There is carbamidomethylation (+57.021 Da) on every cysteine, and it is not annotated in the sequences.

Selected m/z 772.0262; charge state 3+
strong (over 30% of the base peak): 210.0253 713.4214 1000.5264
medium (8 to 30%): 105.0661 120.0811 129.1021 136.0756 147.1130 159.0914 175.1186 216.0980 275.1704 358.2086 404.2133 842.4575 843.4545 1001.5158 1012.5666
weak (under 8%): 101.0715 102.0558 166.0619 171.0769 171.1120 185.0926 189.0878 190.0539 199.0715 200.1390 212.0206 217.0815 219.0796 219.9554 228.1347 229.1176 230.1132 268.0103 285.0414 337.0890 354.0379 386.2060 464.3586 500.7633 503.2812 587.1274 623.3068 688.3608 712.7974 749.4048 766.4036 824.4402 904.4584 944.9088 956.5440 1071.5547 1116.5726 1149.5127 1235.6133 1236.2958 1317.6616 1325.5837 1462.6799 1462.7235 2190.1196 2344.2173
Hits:
1) SQTENYELDYAPHSELVYR 0.90
Theoretical neutral mass: 2313.0550 Da
Precursor error: +0.8 ppm
Bond coverage: 6 of 18
Protein match: Dynein axonemal intermediate chain 4 (28H13.380, Q586W0)
Species: Trypanosoma brucei
Observed mass: 2313.057 Da
Ions assigned: {"immonium Q": 101.0715, "immonium E": 102.0558, "immonium Y": 136.0756, "y1": 175.1186, "b2-17": 199.0715, "b2": 216.0980, "y8^2": 500.7633, "y6": 766.4036, "y8": 1000.5264, "y9": 1071.5547, "y12": 1462.7235}

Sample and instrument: Sample origin: Trypanosoma brucei. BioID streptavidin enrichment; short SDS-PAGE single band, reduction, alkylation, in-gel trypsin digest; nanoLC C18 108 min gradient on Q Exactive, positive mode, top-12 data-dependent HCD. Experimental condition: material: cells; time: bloodstream form. Proteins were subjected to digestion with trypsin. Measurements were performed with Q Exactive as the instrument. These are deconvoluted peaks, so an ion of higher charge, the precursor included, can appear at its 1+ m/z.